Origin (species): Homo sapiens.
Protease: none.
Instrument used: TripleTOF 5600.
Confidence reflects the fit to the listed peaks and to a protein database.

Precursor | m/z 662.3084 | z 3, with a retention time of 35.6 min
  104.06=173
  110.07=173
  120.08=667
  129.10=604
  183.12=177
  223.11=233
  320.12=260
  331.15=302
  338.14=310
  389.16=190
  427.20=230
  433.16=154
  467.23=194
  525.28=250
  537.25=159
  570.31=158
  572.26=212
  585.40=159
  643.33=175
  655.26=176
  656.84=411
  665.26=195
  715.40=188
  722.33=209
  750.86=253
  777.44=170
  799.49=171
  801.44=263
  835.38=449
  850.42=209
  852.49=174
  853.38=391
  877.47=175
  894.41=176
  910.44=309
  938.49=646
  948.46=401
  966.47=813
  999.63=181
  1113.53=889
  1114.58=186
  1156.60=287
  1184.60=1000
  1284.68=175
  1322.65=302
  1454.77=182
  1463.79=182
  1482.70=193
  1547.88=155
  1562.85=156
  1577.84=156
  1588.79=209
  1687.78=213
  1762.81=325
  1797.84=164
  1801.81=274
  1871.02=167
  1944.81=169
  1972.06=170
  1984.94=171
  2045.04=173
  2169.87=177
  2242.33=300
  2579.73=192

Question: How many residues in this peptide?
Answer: Residues: 18.

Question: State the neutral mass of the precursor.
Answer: First m/z − 1.00728, then × 3: 1983.903 Da.

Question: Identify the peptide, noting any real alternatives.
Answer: GHSREQASLFAQMGFDGF, 99%

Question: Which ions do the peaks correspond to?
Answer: b11 1184.60, b10 1113.53, b9 966.47, Imm-F 120.08, a9 938.49, b8-H2O 835.38, b12^2+ 656.84, b9-H2O 948.46, b8 853.38, b16 1762.81, y3 338.14, b17^2+ 910.44, int(AQM) 331.15, a11 1156.60, b17-H2O 1801.81, y3-H2O 320.12, b14^2+ 750.86, y2 223.11, b8^2+ 427.20, b13^2+ 722.33, b14-H2O 1482.70, y6-H2O 655.26, Imm-H 110.07, Imm-M 104.06

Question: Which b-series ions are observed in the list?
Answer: b8, b9, b10, b11, b12, b13, b14, b16 and b17.